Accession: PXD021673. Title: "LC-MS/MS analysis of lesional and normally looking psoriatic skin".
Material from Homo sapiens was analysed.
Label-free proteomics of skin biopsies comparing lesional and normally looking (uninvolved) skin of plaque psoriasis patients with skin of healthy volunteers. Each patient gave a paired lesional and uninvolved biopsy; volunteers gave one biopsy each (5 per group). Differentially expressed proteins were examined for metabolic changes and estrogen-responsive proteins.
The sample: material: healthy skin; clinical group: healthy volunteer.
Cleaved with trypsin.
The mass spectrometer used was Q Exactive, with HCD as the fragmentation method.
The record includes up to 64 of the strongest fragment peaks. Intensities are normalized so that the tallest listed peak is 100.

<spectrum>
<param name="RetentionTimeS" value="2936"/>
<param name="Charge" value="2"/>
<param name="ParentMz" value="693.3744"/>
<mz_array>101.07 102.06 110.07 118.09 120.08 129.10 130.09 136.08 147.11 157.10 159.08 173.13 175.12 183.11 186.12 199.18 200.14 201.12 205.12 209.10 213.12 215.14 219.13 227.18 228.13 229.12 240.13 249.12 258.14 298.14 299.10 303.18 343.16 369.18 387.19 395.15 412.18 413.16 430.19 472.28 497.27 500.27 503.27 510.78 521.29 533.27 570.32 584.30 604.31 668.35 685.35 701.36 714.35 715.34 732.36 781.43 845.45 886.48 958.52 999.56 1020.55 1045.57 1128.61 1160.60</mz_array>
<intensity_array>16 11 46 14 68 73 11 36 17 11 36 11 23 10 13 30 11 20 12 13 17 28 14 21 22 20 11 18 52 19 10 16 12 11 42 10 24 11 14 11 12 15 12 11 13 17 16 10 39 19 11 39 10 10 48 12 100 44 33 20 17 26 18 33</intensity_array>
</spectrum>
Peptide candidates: {"TGVELGKPTHFTV": 0.99}
PTMs: none
Monoisotopic mass: 1384.7351 Da
Mass error: -0.6 ppm
Explained intensity: 38%
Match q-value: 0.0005
Organism: Homo sapiens
Precursor neutral mass: 1384.734 Da
Cleavage: one end was not made by the enzyme
Matched peaks: imm(E) at 102.06 | imm(H) at 110.07 | y1 at 118.09 | imm(F) at 120.08 | b2 at 159.08 | y2-H2O at 201.12 | y2 at 219.13 | b3-H2O at 240.13 | b3 at 258.14 | b4-H2O at 369.18 | b4 at 387.19 | a5 at 472.28 | b5 at 500.27 | y4 at 503.27 | b10++ at 510.78 | y5 at 604.31 | y6 at 701.36 | y8 at 886.48 | y9 at 999.56 | b10 at 1020.55 | y10 at 1128.61